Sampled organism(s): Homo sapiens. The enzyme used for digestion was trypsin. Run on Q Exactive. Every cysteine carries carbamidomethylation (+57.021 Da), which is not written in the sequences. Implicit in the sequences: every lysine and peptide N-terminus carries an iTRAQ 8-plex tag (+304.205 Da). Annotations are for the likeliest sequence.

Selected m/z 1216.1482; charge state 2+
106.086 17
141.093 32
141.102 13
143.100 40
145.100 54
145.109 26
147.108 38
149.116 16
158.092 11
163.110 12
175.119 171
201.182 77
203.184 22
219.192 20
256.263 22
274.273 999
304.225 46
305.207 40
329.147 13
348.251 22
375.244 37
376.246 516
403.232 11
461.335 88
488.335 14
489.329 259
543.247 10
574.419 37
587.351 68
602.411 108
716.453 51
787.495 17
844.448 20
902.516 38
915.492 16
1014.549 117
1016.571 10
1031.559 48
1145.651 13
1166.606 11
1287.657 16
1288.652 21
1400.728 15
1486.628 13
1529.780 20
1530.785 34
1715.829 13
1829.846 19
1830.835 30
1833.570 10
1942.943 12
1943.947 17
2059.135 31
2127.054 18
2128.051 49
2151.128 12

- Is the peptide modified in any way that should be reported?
  Modifications to report: none.

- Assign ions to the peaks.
  175.119 = y1 | 403.232 = y3 | 587.351 = y5 | 844.448 = y8 | 915.492 = y9 | 1014.549 = y10 | 1287.657 = y13 | 1400.728 = y14 | 1529.780 = y15 | 1715.829 = y17 | 1829.846 = y18 | 1942.943 = y19 | 376.246 = b1 | 489.329 = b2 | 602.411 = b3 | 716.453 = b4 | 787.495 = b5 | 902.516 = b6 | 1031.559 = b7 | 158.092 = y1-NH3 | 348.251 = a1 | 461.335 = a2 | 574.419 = a3 | 1288.652 = y13 13C | 1530.785 = y15 13C | 1830.835 = y18 13C | 1943.947 = y19 13C

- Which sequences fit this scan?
  ALINADELASDVAGAEALLDR 99%